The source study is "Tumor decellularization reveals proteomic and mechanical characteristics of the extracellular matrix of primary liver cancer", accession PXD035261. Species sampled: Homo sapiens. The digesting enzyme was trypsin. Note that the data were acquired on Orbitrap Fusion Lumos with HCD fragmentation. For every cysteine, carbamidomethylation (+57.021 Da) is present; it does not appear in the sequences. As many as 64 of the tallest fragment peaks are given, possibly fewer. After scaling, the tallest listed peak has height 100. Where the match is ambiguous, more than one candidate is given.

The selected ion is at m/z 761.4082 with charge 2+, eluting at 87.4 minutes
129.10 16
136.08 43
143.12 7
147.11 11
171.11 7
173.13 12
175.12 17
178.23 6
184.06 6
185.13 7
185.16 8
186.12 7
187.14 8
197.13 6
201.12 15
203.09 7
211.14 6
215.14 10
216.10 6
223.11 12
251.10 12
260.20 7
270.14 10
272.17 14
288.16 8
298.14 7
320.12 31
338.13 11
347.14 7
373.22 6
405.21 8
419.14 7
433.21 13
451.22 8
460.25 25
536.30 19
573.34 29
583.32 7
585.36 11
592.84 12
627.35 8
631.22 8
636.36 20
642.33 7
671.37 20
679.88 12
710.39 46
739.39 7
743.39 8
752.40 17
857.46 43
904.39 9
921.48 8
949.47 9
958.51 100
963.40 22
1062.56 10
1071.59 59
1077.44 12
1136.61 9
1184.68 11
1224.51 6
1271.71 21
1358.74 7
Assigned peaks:
175.12  y1
272.17  y2
373.22  y3
460.25  y4
573.34  y5
710.39  y6
857.46  y7
958.51  y8
1071.59  y9
536.30  y9^2
1184.68  y10
592.84  y10^2
1271.71  y11
636.36  y11^2
1358.74  y12
679.88  y12^2
251.10  b2
338.13  b3
451.22  b4
949.47  b8
1062.56  b9
627.35  y11-H2O^2
320.12  b3-H2O
433.21  b4-H2O
223.11  a2
921.48  a8
752.40  precursor-H2O^2
173.13  int. SL-CO
187.14  int. LT-CO
197.13  int. LT-H2O
201.12  int. SL
215.14  int. LT
270.14  int. SSL-H2O
288.16  int. SSL
136.08  Imm-Y
Candidate: YSSLLTFHLSTPR
Match probability: 0.99
Chemical formula: C70H108N18O20 | Precursor mass error: +2.0 ppm | Intensity explained: 73% | Bond coverage: 12 of 12 | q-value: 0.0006 | Measured neutral mass: 1520.802 Da | Peptide ends: one end was not made by the enzyme | Stretches of unproven order: none